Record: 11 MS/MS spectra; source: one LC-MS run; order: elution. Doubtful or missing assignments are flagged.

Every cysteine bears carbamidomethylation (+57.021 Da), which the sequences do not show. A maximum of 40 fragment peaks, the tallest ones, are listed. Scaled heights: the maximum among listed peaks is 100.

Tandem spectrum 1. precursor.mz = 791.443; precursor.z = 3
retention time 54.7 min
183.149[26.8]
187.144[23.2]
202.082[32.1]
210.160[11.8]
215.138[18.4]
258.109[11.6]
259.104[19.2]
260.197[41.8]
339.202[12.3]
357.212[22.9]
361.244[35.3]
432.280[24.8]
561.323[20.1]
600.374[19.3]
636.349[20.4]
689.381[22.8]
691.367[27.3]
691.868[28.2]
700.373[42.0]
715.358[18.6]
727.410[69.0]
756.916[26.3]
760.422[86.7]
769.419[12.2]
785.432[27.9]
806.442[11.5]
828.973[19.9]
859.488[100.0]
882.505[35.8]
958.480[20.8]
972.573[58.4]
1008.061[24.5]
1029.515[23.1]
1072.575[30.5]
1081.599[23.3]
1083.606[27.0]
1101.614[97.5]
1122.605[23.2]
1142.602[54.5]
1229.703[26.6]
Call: none found
Observed mass: 2371.307 Da

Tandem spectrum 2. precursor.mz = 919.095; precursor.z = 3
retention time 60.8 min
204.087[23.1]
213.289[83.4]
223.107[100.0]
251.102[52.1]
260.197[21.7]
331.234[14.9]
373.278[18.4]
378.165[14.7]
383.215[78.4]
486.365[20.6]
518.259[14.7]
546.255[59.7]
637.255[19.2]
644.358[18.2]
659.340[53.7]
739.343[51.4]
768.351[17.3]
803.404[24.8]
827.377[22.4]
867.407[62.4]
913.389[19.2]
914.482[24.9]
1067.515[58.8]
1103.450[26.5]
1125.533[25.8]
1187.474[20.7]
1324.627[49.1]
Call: SYYTGTIVNSNTEGEASIQCM[Oxidation]TAIK via the M+1 peak, probability 85%
Cleavages seen: 7 of 24; Observed mass: 2754.263 Da (M+1 peak); Order taken from the database: S1-Y2, Y3-E13, G14-A16, S17-I18, C20-T22, I24-K25
Ion assignments: 223.107 a2 | 867.407 y7 | 1067.515 y9 | 251.102 b2 | 739.343 y6 | 1324.627 y12 | 803.404 y7-CH4SO | 260.197 y2 | 768.351 b7-H2O | 331.234 y3

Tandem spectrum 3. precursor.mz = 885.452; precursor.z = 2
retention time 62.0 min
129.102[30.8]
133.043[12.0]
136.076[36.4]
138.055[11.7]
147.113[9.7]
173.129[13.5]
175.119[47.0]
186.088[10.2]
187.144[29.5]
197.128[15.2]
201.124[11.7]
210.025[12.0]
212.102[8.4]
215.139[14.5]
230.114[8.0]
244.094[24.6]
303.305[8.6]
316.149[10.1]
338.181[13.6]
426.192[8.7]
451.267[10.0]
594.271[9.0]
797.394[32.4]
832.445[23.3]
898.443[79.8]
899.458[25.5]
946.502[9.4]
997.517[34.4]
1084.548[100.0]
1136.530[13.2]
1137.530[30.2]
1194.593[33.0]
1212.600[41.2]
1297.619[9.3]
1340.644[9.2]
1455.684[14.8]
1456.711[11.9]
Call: ITVDQQSVTCSVLYR via the M+1 peak, probability 99%
Cleavages seen: 10 of 14; Observed mass: 1768.889 Da (M+1 peak); Order taken from the database: I1-T2, D4-Q5, C10-V12
Ion assignments: 1084.548 y9 | 898.443 y7 | 175.119 y1 | 1212.600 y10 | 136.076 imm(Y) | 997.517 y8 | 1194.593 y10-H2O | 797.394 y6 | 187.144 a2 | 244.094 internal-DQ | 197.128 b2-H2O | 1455.684 y12 | 215.139 b2 | 338.181 y2 | 173.129 internal-TV-CO | 133.043 imm(C(cam)) | 201.124 internal-TV | 316.149 internal-TVD | 451.267 y3

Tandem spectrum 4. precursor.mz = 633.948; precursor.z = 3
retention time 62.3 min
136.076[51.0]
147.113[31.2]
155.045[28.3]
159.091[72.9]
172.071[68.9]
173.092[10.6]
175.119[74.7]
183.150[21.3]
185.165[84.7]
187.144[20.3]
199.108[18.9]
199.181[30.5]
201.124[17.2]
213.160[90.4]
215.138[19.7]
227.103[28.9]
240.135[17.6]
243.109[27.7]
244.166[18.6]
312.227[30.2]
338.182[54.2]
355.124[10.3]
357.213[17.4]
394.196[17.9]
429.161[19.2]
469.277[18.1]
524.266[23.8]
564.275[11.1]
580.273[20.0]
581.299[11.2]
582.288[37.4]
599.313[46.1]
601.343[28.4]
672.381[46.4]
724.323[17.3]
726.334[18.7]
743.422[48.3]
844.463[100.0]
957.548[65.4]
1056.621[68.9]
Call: GNAEKVPESDM[Oxidation]W[Oxidation]WYR, probability 70%
Observed mass: 1898.822 Da
Ion assignments: 175.119 y1 | 159.091 imm(W) | 172.071 b2 | 338.182 y2 | 136.076 imm(Y) | 599.313 b6 | 582.288 b6-NH3 | 155.045 b2-NH3 | 243.109 b3 | 524.266 y3 | 429.161 internal-PESD | 726.334 y4 | 357.213 internal-EKV | 581.299 b6-H2O | 355.124 b4-NH3

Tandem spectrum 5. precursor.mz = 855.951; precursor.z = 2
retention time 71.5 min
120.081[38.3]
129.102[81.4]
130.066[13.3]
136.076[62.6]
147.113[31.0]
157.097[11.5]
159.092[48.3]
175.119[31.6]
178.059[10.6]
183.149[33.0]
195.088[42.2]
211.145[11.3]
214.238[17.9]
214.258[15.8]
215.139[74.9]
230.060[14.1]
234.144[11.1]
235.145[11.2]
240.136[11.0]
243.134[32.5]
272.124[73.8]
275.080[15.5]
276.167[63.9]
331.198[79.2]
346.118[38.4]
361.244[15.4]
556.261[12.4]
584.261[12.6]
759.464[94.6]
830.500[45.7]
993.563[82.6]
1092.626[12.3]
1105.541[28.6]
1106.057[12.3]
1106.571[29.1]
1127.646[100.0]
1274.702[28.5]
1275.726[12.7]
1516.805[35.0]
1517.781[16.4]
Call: GVDMNTVYAPSTLTLK via the M+1 peak, probability 85%
Cleavages seen: 8 of 15; Observed mass: 1709.887 Da (M+1 peak); Order taken from the database: G1-V2, M4-T6, P10-L13, T14-L15
Ion assignments: 759.464 y7 | 993.563 y9 | 129.102 a2 | 272.124 b3 | 136.076 imm(Y) | 830.500 y8 | 147.113 y1 | 361.244 y3 | 1092.626 y10 | 157.097 b2

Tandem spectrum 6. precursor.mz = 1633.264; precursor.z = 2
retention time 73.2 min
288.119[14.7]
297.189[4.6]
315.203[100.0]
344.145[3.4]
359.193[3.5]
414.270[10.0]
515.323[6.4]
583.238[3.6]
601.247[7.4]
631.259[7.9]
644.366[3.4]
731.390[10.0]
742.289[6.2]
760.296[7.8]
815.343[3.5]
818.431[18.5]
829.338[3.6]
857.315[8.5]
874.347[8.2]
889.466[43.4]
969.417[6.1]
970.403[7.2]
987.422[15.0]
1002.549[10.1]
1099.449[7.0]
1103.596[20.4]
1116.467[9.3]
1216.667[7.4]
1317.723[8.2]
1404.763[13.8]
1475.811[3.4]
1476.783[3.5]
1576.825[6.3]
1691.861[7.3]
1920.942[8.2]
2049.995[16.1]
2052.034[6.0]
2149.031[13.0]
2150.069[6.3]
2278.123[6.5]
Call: TADVEDENLEVENDDTASTLTIASSETVPAK via the M+1 peak, probability 99%
Cleavages seen: 23 of 30; Observed mass: 3264.513 Da (M+1 peak); Order taken from the database: T1-D3, V4-D6, N13-D14, P29-K31
Ion assignments: 315.203 y3 | 889.466 y9 | 1103.596 y11 | 818.431 y8 | 2049.995 y20 | 987.422 b9 | 288.119 b3 | 1404.763 y14 | 2149.031 y21 | 1002.549 y10 | 731.390 y7 | 414.270 y4 | 1116.467 b10 | 857.315 b8-NH3 | 1317.723 y13 | 1920.942 y19 | 874.347 b8 | 631.259 b6 | 760.296 b7 | 1216.667 y12 | 1691.861 y17 | 970.403 b9-NH3 | 1099.449 b10-NH3 | 2278.123 y22 | 515.323 y5 | 1576.825 y16 | 742.289 b7-H2O | 969.417 b9-H2O | 359.193 internal-IASS | 1475.811 y15 | 344.145 internal-DVE | 644.366 y6

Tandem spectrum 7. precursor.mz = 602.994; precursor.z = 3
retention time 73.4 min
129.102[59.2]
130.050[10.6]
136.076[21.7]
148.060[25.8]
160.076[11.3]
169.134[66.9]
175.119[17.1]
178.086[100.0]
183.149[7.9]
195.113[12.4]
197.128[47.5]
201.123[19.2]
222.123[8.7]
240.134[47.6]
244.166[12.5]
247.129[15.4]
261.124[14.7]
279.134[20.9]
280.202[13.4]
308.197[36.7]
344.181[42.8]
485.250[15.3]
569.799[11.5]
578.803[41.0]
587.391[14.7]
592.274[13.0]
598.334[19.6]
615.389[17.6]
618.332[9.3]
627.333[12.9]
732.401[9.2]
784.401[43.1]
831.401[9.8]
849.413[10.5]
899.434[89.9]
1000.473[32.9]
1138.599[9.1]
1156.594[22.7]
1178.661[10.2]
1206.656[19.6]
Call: EKPDELHPPLPPLPVE, probability 90%
Cleavages seen: 6 of 15; Observed mass: 1805.960 Da; Order taken from the database: E1-H7, P8-L10, P12-L13
Ion assignments: 240.134 b2-H2O | 344.181 y3 | 578.803 b10 2+ | 308.197 internal-PPL | 148.060 y1 | 1156.594 b10 | 615.389 internal-PPLPPL | 247.129 y2 | 592.274 internal-PDELH | 627.333 b11 2+ | 569.799 b10-H2O 2+ | 130.050 y1-H2O | 849.413 b7 | 831.401 b7-H2O | 618.332 b11-H2O 2+ | 732.401 b13 2+ | 1138.599 b10-H2O

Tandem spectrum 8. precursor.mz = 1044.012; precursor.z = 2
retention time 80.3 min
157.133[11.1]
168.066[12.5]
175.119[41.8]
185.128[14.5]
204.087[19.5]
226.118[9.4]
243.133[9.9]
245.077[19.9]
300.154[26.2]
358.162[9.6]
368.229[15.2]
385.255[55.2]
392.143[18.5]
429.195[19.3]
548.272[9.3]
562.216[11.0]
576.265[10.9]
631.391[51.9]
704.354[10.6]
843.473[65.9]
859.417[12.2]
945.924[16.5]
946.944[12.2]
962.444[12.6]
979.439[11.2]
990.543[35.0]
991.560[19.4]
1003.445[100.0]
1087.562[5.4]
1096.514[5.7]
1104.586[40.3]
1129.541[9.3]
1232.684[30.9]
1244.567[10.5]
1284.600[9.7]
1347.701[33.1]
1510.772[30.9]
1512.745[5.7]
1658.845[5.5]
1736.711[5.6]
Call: ALDEFYDKNFPDFVPLR via the M+1 peak, probability 85%
Cleavages seen: 12 of 16; Observed mass: 2086.009 Da (M+1 peak); Order taken from the database: A1-L2, P11-D12, F13-V14, P15-L16
Ion assignments: 843.473 y7 | 385.255 y3 | 631.391 y5 | 175.119 y1 | 1104.586 y9 | 990.543 y8 | 1347.701 y11 | 1232.684 y10 | 1510.772 y12 | 300.154 b3 | 245.077 internal-DE | 429.195 b4 | 392.143 internal-DEF | 368.229 y3-NH3 | 185.128 b2 | 157.133 a2 | 576.265 b5 | 358.162 internal-LDE | 548.272 a5 | 1087.562 y9-NH3

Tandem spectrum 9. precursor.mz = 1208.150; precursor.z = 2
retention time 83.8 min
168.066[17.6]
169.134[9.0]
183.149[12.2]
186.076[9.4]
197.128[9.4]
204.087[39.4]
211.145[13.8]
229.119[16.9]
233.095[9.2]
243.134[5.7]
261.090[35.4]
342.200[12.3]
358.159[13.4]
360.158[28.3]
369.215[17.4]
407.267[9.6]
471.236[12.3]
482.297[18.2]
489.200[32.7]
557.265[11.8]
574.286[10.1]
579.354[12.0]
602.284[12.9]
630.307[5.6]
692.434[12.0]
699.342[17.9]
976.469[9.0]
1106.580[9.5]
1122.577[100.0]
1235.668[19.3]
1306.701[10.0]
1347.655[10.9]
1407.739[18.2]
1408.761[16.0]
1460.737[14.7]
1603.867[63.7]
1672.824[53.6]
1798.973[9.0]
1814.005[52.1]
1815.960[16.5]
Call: MEVELPLPVTALP[Oxidation]GTATANAYIK, probability 35%
Observed mass: 2414.285 Da
Ion assignments: 1122.577 y11 | 1603.867 y16 | 1814.005 y18 | 261.090 b2 | 489.200 b4 | 360.158 b3 | 1235.668 y12 | 1407.739 y14 | 482.297 internal-PVTAL | 699.342 b6 | 369.215 internal-PVTA | 229.119 internal-EV | 211.145 internal-LP | 358.159 internal-EVE | 602.284 b5 | 342.200 internal-VEL | 183.149 internal-LP-CO | 574.286 a5 | 1306.701 y13 | 407.267 internal-PLPV | 197.128 internal-PV | 233.095 a2 | 169.134 internal-PV-CO | 243.134 internal-EL

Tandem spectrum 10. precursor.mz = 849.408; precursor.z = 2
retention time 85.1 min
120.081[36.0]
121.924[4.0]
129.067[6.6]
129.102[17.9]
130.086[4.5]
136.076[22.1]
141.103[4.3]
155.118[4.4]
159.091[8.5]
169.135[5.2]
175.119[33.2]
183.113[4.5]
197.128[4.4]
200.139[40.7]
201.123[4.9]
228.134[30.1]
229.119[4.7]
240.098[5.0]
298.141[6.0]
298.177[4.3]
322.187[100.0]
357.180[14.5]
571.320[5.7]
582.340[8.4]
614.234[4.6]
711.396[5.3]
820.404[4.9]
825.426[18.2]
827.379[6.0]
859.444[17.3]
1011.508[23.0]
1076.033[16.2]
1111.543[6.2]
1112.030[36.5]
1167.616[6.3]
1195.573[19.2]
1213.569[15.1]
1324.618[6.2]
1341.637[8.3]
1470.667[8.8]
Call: NLEQW[Oxidation]WNEFIFR, probability 75%
Observed mass: 1696.801 Da
Ion assignments: 322.187 y2 | 200.139 a2 | 120.081 imm(F) | 175.119 y1 | 228.134 b2 | 1011.508 y7 | 1195.573 y8-H2O | 825.426 y6 | 1213.569 y8 | 357.180 b3 | 159.091 imm(W) | 582.340 y4 | 1341.637 y9 | 1324.618 y9-NH3

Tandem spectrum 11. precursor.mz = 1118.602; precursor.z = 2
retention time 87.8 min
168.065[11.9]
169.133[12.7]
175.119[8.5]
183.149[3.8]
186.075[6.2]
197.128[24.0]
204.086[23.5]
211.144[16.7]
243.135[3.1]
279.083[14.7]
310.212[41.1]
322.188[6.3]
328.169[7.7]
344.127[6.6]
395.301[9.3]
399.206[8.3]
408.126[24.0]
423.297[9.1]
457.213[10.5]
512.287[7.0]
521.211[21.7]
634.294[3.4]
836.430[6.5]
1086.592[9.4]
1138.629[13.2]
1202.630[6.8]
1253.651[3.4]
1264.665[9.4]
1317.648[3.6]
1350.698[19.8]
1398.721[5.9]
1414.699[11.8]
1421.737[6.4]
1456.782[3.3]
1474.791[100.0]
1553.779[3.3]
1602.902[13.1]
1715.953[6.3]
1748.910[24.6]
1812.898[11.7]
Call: M[Oxidation]MELLKPLSEVISGIQEFR, probability 70%; else MM[Oxidation]ELLKPLSEVISGIQEFR, probability 15%
The peaks do not settle the modification site.
Observed mass: 2235.189 Da
Ion assignments (top candidate): 1474.791 y13 | 408.126 b3 | 521.211 b4 | 211.144 internal-PL | 279.083 b2 | 1602.902 y14 | 457.213 b4-CH4SO | 1086.592 precursor-CH4SO 2+ | 1264.665 y11 | 175.119 y1 | 344.127 b3-CH4SO | 836.430 y7 | 322.188 y2 | 1715.953 y15 | 183.149 internal-PL-CO | 634.294 b5 | 1456.782 y13-H2O | 243.135 internal-EL

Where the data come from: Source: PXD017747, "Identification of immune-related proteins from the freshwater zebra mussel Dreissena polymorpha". Source organism: Dreissena polymorpha. The digest was prepared with trypsin. Measured on Q Exactive HF.